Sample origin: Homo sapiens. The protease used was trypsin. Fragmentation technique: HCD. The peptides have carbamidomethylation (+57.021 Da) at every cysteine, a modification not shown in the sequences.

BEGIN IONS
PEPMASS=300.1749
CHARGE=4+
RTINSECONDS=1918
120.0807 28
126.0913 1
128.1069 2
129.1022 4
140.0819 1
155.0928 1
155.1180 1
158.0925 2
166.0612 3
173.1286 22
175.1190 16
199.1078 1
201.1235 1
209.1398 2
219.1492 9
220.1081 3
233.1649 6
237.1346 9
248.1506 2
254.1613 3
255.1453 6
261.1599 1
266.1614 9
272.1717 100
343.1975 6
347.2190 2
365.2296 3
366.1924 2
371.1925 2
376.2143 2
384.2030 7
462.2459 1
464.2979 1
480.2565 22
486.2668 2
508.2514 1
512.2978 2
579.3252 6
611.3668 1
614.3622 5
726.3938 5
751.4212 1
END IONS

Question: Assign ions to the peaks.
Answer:
175.1190: y1
272.1717: y2
486.2668: y4
614.3622: y5
751.4212: y6
376.2143: y6 2+
201.1235: b2
158.0925: y1-NH3
254.1613: y2-H2O
255.1453: y2-NH3
173.1286: a2
209.1398: int(VH-CO)
233.1649: int(LF-CO)
237.1346: int(VH)
261.1599: int(LF)
266.1614: int(HK)
343.1975: int(KVD)
365.2296: int(VHK)
384.2030: int(FVH)
464.2979: int(VHKV)
480.2565: int(HKVD)
512.2978: int(FVHK)
120.0807: immonium F

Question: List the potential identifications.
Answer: SLFVHKVDPR
Confidence: secure, 99%

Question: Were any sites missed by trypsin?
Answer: Missed cleavages: 1; C-terminal to K6.

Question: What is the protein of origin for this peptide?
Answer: Protein NipSnap homolog 1 (NIPSNAP1, Q9BPW8), residues 46 to 55.

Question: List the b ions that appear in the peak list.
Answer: b2.

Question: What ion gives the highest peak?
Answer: m/z 272.1717 is assigned as y2, that is, the last 2 residues (PR), charge 1+.